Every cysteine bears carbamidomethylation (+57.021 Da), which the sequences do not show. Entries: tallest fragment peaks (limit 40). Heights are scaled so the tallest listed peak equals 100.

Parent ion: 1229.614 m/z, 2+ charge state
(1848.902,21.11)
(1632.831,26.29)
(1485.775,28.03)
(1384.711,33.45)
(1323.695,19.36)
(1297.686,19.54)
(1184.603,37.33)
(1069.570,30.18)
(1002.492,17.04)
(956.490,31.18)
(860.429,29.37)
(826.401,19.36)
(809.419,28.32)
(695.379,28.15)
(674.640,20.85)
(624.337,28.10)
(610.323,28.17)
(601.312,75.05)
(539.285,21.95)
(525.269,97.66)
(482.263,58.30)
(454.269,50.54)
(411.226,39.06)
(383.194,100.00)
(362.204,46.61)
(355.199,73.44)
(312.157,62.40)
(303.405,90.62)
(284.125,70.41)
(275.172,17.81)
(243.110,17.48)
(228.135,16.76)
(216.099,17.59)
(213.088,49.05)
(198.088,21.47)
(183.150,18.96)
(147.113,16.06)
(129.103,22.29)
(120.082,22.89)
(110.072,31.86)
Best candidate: APDVVQSEFTSLDLFNAVYSQK (0.99)
PTMs: none
Molecular formula: C111H168N26O37
Theoretical neutral mass: 2457.2064 Da
Cleavages seen: 18 of 21
Measured neutral mass: 2457.213 Da
Fragment matches: {"y1": 147.113, "y2": 275.172, "y3": 362.204, "y4": 525.269, "y5": 624.337, "y6": 695.379, "y7": 809.419, "y8": 956.490, "y9": 1069.570, "y10": 1184.603, "y11": 1297.686, "y12": 1384.711, "y13": 1485.775, "y14": 1632.831, "y16": 1848.902, "b3": 284.125, "b4": 383.194, "b5": 482.263, "b6": 610.323, "b8": 826.401, "y1-H2O": 129.103, "a4": 355.199, "a5": 454.269, "internal QS-H2O": 198.088, "internal PD": 213.088, "internal QS": 216.099, "internal VQ": 228.135, "internal PDV": 312.157, "internal PDVV": 411.226, "internal PDVVQ": 539.285, "immonium F": 120.082}

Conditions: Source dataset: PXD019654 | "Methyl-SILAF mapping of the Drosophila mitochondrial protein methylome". The sample derives from Drosophila melanogaster. Digestion: trypsin. Fragment ions were generated by HCD.